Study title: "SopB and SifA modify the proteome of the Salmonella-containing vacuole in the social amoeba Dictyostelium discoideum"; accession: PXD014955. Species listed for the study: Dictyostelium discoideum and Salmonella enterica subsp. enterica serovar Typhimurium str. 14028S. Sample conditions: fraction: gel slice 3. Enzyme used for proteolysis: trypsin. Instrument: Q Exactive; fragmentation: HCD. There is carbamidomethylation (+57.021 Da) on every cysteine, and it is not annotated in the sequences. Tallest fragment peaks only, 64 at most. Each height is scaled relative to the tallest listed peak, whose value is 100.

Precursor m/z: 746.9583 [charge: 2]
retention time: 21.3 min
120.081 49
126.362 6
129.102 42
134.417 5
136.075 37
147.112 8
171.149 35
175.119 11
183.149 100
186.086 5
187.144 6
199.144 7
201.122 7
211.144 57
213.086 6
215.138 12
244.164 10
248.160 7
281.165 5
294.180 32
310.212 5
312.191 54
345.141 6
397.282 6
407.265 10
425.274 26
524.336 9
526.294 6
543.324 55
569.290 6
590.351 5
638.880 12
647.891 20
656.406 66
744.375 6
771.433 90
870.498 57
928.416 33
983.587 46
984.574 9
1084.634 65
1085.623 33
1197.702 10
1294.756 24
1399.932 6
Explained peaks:
175.119: y1 +R
543.324: y5
656.406: y6 +L
771.433: y7 +D
870.498: y8 +V
983.587: y9 +L
1084.634: y10 +T
1197.702: y11 +L
1294.756: y12 +P
647.891: y12++
199.144: b2 +VV
526.294: y5-NH3
590.351: y11-H2O++
638.880: y12-H2O++
171.149: a2
183.149: int(PL-CO)
187.144: int(LT-CO)
211.144: int(PL)
215.138: int(LT)
294.180: int(PLT-H2O)
310.212: int(VPL)
312.191: int(PLT)
425.274: int(PLTL)
Best candidate: VVPLTLVDLPGLTR, 0.99
Mods: none
Elemental formula: C69H121N17O19
Error: -0.3 ppm
Share of listed intensity explained: 72%
Bonds covered: 9 of 13
Source protein: Dynamin-B (dymB, Q9U1M9)
Residues the ladder does not order: P10-T13